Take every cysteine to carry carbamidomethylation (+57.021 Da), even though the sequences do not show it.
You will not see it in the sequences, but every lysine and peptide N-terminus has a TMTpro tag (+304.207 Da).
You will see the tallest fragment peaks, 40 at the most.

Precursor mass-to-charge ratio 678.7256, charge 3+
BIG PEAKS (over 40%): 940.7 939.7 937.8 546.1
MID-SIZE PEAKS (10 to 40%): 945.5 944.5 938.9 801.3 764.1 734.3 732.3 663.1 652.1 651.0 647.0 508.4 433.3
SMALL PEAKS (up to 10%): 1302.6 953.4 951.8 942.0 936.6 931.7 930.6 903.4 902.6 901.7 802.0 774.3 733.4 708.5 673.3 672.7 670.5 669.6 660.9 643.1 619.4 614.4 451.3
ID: QWLPDVTRPEGK (confidence 0.99)
Elemental formula: C80[13C]14H150N20[15N]4O25; Intensity explained: 40%; Cleavages seen: 7 of 11; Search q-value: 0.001; Taxon: Homo sapiens; Termini: one end was not made by the enzyme
Identified fragments: 451.3 -> y1 | 508.4 -> y2 | 734.3 -> y4 | 546.1 -> y7^2 | 1302.6 -> y9 | 708.5 -> y10^2 | 801.3 -> y11^2 | 732.3 -> b3 | 944.5 -> b5 | 651.0 -> b8^2 | 764.1 -> b10^2 | 433.3 -> b1 or y1-H2O | 733.4 -> b3 isotope | 945.5 -> b5 isotope

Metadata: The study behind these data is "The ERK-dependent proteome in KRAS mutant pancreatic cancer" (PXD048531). The biological source of the sample is Homo sapiens. The proteins were cleaved with trypsin. Peptides were fragmented with CID and the spectra were recorded on Orbitrap Fusion Lumos. Fragment m/z values are accurate only to about 0.5.